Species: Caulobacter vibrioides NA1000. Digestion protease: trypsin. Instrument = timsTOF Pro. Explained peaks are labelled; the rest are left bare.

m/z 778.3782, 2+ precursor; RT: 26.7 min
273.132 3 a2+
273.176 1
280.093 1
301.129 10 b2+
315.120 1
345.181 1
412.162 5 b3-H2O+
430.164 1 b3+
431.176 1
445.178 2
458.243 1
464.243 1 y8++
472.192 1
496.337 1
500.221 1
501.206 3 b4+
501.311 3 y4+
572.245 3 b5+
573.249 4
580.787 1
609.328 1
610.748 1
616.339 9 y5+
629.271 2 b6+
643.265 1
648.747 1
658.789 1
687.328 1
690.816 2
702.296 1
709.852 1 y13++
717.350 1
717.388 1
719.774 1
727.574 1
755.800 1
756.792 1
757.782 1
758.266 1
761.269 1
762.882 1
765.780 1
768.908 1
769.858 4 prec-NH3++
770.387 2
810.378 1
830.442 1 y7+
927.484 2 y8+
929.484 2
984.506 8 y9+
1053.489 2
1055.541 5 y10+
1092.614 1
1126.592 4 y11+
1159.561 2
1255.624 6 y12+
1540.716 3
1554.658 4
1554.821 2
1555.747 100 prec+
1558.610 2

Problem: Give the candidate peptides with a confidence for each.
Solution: HYQ[+0.9840]AAGPVDDNVLR (confident, 99%)